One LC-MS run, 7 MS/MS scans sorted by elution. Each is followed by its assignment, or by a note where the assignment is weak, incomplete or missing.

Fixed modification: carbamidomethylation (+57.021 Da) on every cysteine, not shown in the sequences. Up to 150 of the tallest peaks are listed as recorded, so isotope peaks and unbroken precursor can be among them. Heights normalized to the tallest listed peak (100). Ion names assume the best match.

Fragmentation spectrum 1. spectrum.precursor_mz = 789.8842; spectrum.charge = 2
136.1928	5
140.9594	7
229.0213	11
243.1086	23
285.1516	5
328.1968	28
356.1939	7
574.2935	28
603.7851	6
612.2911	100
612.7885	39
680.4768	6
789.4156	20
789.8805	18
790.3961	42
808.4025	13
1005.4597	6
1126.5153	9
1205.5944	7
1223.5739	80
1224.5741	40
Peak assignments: y6 at 574.2935, y8 +PH at 808.4025, y12 at 1126.5153, y13 +P at 1223.5739, y13²⁺ at 612.2911, b4 at 243.1086, b5 +I at 356.1939, y13-NH3²⁺ at 603.7851, a5 at 328.1968, p²⁺ at 789.8805, y13²⁺ M+1 at 612.7885, y13 M+1 at 1224.5741
Candidate: AGGGIPGSSSPHPGTGSR (90%)
Mods: none | Protein match: Arf-GAP with GTPase, ANK repeat and PH domain-containing protein 2 (AGAP2, Q99490) | Species: Homo sapiens

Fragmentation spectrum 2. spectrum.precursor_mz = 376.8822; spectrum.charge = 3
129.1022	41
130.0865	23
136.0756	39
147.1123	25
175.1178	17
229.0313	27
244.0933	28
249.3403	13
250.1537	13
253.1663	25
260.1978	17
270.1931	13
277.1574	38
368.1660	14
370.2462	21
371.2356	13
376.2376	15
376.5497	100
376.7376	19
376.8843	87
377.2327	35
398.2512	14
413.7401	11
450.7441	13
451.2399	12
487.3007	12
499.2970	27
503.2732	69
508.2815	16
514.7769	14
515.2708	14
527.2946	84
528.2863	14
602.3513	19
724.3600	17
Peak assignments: y1 +K at 147.1123, y2 +L at 260.1978, y5 +VDQ at 602.3513, y8²⁺ +RQE at 508.2815, b2 +LR at 270.1931, b3 +Q at 398.2512, b4 +E at 527.2946, y1-H2O at 129.1022, y1-NH3 at 130.0865, y3-H2O at 370.2462, b2-NH3 at 253.1663, b6-NH3 at 724.3600, a4 at 499.2970, p³⁺ at 376.8843, int(DQ) at 244.0933
Candidate: LRQEVDQLK (99%)
Mods: none | Protein match: Liprin-alpha-4 (PPFIA4, O75335) | Species: Homo sapiens

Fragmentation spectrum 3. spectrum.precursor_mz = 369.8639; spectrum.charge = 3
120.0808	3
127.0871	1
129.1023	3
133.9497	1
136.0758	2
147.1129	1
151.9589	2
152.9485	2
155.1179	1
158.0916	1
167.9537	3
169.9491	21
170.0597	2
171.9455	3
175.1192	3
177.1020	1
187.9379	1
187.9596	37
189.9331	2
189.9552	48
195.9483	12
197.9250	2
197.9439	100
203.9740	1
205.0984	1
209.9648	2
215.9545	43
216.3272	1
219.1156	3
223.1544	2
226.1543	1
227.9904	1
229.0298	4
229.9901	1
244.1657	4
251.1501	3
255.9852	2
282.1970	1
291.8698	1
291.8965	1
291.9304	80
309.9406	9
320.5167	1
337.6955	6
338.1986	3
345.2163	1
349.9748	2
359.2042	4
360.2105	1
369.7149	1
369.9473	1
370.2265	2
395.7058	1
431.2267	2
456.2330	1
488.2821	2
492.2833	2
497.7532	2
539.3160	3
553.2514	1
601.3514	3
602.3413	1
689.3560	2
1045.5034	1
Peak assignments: y1 +R at 175.1192, y3 +PS at 359.2042, y6 +SKD at 689.3560, y7²⁺ +T at 395.7058, y9²⁺ +GF at 497.7532, y1-NH3 at 158.0916, immonium F at 120.0808, y3 M+1 at 360.2105
Candidate: LGFTSKDPSR (90%)
Mods: none | Protein match: E3 ubiquitin-protein ligase NEURL1 (NEURL1, O76050) | Species: Homo sapiens

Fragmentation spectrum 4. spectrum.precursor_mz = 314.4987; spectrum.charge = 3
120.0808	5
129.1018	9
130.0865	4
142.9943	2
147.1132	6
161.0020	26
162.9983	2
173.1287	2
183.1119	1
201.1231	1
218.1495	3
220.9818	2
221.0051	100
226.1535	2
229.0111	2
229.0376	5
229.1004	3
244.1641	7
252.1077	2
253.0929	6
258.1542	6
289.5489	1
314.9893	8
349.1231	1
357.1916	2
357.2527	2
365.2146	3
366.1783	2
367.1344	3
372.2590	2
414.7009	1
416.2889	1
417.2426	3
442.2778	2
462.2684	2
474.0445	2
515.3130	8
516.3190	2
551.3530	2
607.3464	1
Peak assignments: y1 +K at 147.1132, y2 +A at 218.1495, y3 +F at 365.2146, y3²⁺ at 183.1119, y4 +P at 462.2684, y6²⁺ +HN at 357.1916, y7²⁺ +D at 414.7009, b3 +IDH at 366.1783, y1-H2O at 129.1018, y1-NH3 at 130.0865, a2 at 201.1231, immonium F at 120.0808
Candidate: IDHNPFAK (90%)
Mods: none

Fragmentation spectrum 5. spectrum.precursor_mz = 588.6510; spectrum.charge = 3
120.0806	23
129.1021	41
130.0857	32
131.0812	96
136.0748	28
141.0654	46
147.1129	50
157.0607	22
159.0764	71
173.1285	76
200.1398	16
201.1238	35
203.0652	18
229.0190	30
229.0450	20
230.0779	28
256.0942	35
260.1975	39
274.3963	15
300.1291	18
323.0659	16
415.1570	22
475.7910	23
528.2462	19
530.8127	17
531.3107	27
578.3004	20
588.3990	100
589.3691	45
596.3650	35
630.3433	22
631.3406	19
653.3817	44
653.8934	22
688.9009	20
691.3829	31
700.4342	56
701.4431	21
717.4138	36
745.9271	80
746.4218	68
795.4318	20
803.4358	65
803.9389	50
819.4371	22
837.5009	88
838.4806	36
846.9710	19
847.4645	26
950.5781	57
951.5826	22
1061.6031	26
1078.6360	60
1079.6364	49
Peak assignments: y1 +K at 147.1129, y2 +L at 260.1975, y6 at 700.4342, y7 +H at 837.5009, y8 +L at 950.5781, y8²⁺ at 475.7910, y9 +Q at 1078.6360, y10²⁺ +I at 596.3650, y11²⁺ +N at 653.3817, y12²⁺ +A at 688.9009, y13²⁺ +G at 717.4138, y14²⁺ +G at 745.9271, y15²⁺ +D at 803.4358, b2 +AS at 159.0764, y1-H2O at 129.1021, y1-NH3 at 130.0857, y9-NH3 at 1061.6031, y9-NH3²⁺ at 531.3107, b2-H2O at 141.0654, b3-H2O at 256.0942, a2 at 131.0812, int(SD) at 203.0652, int(DGG) at 230.0779, int(GGAN) at 300.1291, y6 M+1 at 701.4431, y15²⁺ M+1 at 803.9389, y8 M+1 at 951.5826, y9 M+1 at 1079.6364
Candidate: ASDGGANIQLHAQQLLK (99%)
Mods: none | Protein match: Serine/threonine-protein kinase SIK3 (SIK3, Q9Y2K2) | Species: Homo sapiens

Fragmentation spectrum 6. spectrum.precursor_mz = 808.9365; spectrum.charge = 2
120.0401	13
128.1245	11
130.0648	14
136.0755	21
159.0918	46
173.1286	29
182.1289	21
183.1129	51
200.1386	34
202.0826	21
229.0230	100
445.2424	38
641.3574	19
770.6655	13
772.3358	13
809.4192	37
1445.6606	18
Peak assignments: y4 at 445.2424, y6 +PV at 641.3574, b2 +SN at 202.0826
Candidate: SNFSLLTNVPVPSNK (60%)

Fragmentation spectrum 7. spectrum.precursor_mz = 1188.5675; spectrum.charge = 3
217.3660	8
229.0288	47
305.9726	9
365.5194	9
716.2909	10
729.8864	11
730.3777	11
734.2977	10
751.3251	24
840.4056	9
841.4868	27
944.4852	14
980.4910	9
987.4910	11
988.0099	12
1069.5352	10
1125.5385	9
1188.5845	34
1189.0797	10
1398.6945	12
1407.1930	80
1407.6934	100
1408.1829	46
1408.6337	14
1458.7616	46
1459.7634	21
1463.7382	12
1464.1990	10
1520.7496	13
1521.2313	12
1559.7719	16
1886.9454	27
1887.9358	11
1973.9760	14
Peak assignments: y8 at 841.4868, y15 at 1458.7616, y15²⁺ at 729.8864, y19 at 1886.9454, y20 +S at 1973.9760, y20²⁺ at 987.4910, y27²⁺ at 1407.1930, y28²⁺ +L at 1463.7382, y29²⁺ +N at 1520.7496, b7 at 751.3251, b7-NH3 at 734.2977, y27²⁺ M+1 at 1407.6934, y27²⁺ M+2 at 1408.1829, y15 M+1 at 1459.7634, y19 M+1 at 1887.9358
Candidate: SGSEYNLPTFMSLYSPTETPSGSSTTPSSGRPLK (60%)

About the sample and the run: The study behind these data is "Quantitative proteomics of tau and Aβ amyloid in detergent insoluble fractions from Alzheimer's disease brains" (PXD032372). The sample is from Homo sapiens. Conditions of this sample: material: frontal cortex; clinical group: Alzheimer's disease. The protein sample was treated with trypsin for digestion. Fragmentation was carried out by HCD, with Orbitrap Eclipse as the instrument.